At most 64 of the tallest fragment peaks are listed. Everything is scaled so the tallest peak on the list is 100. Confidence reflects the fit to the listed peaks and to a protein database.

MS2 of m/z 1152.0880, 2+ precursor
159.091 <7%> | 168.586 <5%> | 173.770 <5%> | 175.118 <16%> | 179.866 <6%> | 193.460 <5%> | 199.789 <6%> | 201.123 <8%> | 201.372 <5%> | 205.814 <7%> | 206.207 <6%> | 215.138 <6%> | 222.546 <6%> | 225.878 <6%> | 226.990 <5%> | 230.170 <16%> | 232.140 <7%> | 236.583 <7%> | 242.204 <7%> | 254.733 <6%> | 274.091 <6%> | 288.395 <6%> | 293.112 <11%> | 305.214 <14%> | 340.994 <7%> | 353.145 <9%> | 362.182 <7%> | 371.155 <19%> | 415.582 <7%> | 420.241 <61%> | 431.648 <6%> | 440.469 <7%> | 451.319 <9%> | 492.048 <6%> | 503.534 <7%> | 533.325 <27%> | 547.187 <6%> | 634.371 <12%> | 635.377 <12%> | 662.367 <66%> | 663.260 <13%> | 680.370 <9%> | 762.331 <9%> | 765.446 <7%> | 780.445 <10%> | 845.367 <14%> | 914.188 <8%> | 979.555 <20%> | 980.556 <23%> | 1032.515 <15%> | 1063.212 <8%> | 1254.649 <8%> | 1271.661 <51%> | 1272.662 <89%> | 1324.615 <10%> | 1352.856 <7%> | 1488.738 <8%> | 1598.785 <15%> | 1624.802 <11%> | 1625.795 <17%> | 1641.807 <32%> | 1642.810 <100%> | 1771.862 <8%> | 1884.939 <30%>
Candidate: [TMTpro]-DLEPGTDYEVTVSTLFGR
Match confidence: 90%
Modifications: a TMTpro tag on the N-terminus; Precursor error: -1.7 ppm; Intensity explained: 41%; Backbone bonds with an ion: 8 of 17; From protein: Collagen alpha-1(VII) chain (COL7A1, Q02388); Position in protein: 384-401; Taxon: Homo sapiens; Observed mass: 2302.161 Da
Ion assignments: y1 (175.118) | y2 (232.140) | y6 (680.370) | y9 (979.555) | y11 (1271.661) | y15 (1641.807) | b1 (420.241) | b2 (533.325) | b3 (662.367) | b7 (1032.515) | b9 (1324.615) | y3-NH3 (362.182) | a3 (634.371) | internal PGTD (371.155) | internal PGTDYE (663.260) | intact tag (305.214) | y9 M+1 (980.556)

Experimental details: organism=Homo sapiens. Conditions of this sample: strain: IMR-90; material: lung fibroblast culture supernatant (secretome); method: TMT multiplexed, Orbitrap Fusion Lumos; extract: tryptic peptides. Digestion: trypsin.